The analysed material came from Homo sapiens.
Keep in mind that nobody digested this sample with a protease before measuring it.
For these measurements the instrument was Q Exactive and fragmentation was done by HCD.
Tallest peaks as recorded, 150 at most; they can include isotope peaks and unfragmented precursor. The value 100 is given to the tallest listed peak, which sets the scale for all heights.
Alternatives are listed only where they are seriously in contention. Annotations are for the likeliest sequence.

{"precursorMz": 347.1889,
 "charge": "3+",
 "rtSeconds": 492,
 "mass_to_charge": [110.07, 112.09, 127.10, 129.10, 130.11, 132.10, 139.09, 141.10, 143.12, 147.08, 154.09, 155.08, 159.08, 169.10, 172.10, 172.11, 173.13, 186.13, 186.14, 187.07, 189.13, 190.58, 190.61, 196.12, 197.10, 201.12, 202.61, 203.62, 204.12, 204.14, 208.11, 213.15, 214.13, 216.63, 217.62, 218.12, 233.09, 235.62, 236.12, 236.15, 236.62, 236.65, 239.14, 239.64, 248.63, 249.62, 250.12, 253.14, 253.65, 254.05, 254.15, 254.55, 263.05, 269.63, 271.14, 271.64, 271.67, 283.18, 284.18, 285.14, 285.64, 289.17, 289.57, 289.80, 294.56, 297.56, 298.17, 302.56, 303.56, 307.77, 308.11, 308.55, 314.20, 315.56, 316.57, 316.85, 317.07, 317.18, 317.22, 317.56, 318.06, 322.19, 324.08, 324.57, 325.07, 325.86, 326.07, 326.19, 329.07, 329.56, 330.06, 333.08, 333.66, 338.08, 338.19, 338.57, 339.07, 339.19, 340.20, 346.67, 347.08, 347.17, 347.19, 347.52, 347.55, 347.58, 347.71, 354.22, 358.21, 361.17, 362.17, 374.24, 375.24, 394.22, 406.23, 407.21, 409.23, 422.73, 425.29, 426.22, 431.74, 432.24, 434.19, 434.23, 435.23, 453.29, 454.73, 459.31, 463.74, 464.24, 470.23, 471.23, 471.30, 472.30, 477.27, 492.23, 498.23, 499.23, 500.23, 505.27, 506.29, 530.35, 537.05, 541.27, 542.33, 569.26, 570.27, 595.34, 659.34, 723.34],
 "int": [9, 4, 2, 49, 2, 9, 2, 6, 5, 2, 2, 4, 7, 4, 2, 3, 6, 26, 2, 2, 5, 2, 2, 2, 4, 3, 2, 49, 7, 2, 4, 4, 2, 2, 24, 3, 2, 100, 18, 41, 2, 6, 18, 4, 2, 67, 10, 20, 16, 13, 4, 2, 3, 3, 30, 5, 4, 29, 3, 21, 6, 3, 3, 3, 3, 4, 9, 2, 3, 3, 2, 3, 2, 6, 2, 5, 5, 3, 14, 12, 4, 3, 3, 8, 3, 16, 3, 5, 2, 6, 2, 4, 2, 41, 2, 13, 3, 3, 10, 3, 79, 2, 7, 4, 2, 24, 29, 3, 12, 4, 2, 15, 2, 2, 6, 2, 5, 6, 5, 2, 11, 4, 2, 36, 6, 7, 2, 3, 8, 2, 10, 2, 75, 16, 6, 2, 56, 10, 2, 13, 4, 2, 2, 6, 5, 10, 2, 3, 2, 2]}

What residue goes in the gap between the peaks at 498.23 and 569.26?
Observed difference: 71.03. Matching residue: alanine (A). Residue mass: 71.04.

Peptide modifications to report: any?
Yes. Modification(s): oxidation on M3.

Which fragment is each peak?
| m/z | ion |
|---|---|
| 132.10 | y1 |
| 189.13 | y2 |
| 317.22 | y3 |
| 374.24 | y4 |
| 471.30 | y5 |
| 236.15 | y5++ |
| 542.33 | y6 |
| 271.67 | y6++ |
| 340.20 | y7++ |
| 214.13 | b2 |
| 361.17 | b3 |
| 498.23 | b4 |
| 249.62 | b4++ |
| 569.26 | b5 |
| 285.14 | b5++ |
| 333.66 | b6++ |
| 723.34 | b7 |
| 426.22 | b8++ |
| 454.73 | b9++ |
| 196.12 | b2-H2O |
| 197.10 | b2-NH3 |
| 434.23 | b4-CH4SO |
| 505.27 | b5-CH4SO |
| 659.34 | b7-CH4SO |
| 186.14 | a2 |
| 470.23 | a4 |
| 541.27 | a5 |
| 325.86 | prec-CH4SO+++ |
| 347.19 | prec+++ |
| 283.18 | int. PGK |
| 354.22 | int. APGK |
| 110.07 | Imm-H |
| 112.09 | Imm-R-NH3 |
| 236.65 | y5++ isotope |
| 250.12 | b4++ isotope |
| 284.18 | int. PGK isotope |
| 285.64 | b5++ isotope |
| 326.19 | prec-CH4SO+++ isotope |
| 347.52 | prec+++ isotope |
| 362.17 | b3 isotope |
| 375.24 | y4 isotope |
| 435.23 | b4-CH4SO isotope |
| 472.30 | y5 isotope |
| 499.23 | b4 isotope |
| 570.27 | b5 isotope |

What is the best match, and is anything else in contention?
1. GRM[Oxidation]HAPGKGL, probability 0.99

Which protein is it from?
Small ribosomal subunit protein uS15 (RPS13, P62277), residues 2 to 11.